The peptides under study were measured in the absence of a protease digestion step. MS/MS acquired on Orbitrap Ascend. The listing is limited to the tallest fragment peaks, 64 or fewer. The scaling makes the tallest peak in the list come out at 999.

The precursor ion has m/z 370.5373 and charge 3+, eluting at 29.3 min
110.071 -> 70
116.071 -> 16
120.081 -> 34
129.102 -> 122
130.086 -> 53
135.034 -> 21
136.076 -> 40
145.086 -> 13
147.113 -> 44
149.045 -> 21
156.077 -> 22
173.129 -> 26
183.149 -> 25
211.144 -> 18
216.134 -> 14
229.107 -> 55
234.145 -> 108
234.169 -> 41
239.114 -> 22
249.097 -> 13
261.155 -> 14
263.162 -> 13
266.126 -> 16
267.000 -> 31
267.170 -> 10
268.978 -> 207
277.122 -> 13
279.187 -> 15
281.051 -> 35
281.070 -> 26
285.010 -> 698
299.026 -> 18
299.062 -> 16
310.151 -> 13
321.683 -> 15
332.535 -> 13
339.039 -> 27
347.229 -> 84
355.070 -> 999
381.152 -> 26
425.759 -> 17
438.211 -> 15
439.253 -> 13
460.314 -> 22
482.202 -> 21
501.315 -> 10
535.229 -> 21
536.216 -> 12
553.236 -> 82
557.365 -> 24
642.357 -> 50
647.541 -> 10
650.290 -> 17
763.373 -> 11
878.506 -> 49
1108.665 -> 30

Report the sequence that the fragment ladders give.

The 3+ precursor at m/z 370.5373 corresponds to a neutral mass of 1108.590 Da.

The y ions, taken from the C-terminus, build up from water plus a proton (19.018):
y1 147.113: +128.095 = K
y2 234.145: +87.032 = S
y3 347.229: +113.084 = L/I
y4 460.314: +113.085 = L/I
y5 557.365: +97.051 = P
Intact peptide (MH+) less the final y ion: 552.23 = an unread stretch

b-ion series, N-terminus onward, starting at 1.007 (a proton):
b ion 310.151: +309.144 = an unread stretch
b ion 438.211: +128.060 = Q
b ion 553.236: +115.025 = D
b ion 650.290: +97.054 = P
b ion 763.373: +113.083 = L/I
What is left from the last b ion to MH+ less water: 328.21 = an unread stretch

These singly charged ions give only part of the sequence: [309.144]QDPLLSK. Each L may be isoleucine.

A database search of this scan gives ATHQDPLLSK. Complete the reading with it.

ATH weighs 309.144, for the gap of 309.144.
The whole peptide comes to 1108.588 Da, against 1108.590 measured.

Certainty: high
Explained peaks: 110.07 is imm. H; 129.10 is y1-H2O; 130.09 is y1-NH3; 147.11 is y1; 216.13 is y2-H2O; 234.15 is y2; 277.12 is b5 2+; 279.19 is y5 2+; 310.15 is b3; 347.23 is y3; 438.21 is b4; 460.31 is y4; 535.23 is b5-H2O; 553.24 is b5; 557.37 is y5; 650.29 is b6; 763.37 is b7